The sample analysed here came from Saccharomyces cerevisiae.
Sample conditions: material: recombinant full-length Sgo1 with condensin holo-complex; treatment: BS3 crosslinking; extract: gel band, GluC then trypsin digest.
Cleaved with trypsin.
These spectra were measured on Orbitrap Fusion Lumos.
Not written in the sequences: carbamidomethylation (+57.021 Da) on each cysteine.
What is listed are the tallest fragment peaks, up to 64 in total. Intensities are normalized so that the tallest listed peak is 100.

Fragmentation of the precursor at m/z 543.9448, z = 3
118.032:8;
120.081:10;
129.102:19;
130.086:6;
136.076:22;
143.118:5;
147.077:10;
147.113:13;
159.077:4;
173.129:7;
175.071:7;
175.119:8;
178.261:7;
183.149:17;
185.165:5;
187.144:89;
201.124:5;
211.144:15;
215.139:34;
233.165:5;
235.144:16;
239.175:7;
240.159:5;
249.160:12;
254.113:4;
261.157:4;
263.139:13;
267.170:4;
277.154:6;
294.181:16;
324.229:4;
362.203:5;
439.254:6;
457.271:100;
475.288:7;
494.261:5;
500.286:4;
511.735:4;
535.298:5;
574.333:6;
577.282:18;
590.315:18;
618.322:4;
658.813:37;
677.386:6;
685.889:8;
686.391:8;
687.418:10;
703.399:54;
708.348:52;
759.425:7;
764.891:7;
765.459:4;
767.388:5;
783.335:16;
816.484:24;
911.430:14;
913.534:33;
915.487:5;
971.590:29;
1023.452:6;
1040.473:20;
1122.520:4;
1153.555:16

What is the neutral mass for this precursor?
A neutral mass of 1628.813 Da follows from (m/z − 1.00728) × 3.

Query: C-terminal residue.
Lysine, written K.

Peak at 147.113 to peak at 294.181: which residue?
The match is phenylalanine (F): gap 147.068, residue mass 147.068.

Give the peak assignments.
147.113 -> y1; 294.181 -> y2; 494.261 -> y4; 783.335 -> y6; 911.430 -> y7; 1040.473 -> y8; 1153.555 -> y9; 577.282 -> y9++; 658.813 -> y10++; 708.348 -> y11++; 764.891 -> y12++; 215.139 -> b2; 129.102 -> y1-H2O; 130.086 -> y1-NH3; 277.154 -> y2-NH3; 1023.452 -> y8-NH3; 511.735 -> y8-H2O++; 187.144 -> a2; 235.144 -> int(VY-CO); 263.139 -> int(VY); 120.081 -> immonium F; 136.076 -> immonium Y

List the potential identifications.
- TLVYLEKCEAEFK, probability 0.99

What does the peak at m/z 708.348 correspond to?
The signal at m/z 708.348 corresponds to y11++, namely the last 11 residues (VYLEKCEAEFK), charge 2+.

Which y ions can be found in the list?
y1, y2, y4, y6, y7, y8, y9, y10, y11 and y12.

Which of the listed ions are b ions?
b2.

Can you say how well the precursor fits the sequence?
Compared with the calculated m/z (543.9446), the error amounts to +0.4 ppm.